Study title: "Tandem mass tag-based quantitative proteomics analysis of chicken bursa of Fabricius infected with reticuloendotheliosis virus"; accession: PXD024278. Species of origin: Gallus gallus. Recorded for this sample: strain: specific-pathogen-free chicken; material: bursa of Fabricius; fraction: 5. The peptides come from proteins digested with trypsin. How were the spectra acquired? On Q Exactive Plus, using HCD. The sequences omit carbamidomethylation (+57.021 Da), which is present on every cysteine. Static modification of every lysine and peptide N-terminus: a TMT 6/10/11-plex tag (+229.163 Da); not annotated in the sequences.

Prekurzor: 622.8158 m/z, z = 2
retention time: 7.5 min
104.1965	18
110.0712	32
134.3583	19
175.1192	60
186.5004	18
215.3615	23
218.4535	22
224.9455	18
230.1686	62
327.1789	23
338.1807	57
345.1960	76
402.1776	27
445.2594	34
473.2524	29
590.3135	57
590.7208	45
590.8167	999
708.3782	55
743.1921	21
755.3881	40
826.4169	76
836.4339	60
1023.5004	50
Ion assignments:
175.12  y1 +R
345.20  b1 +D
473.25  b2 +Q
755.39  b5 +PGQ
826.42  b6 +A
402.18  y3-NH3
708.38  y7-CH4SO
836.43  y8-CH4SO
445.26  a2
590.82  parent-CH4SO++
230.17  whole tag
Peptide candidates:
1) DQPGQAPM[Oxidation]R	99%
Elemental formula: C48[13C]4H86N15[15N]O17S; Calculated monoisotopic mass: 1243.6182 Da; Matched intensity: 79%; Bonds covered: 5 of 8; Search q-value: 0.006; Neutral mass: 1243.617 Da; Residues whose order the peaks leave open: P3-Q5, P7-M8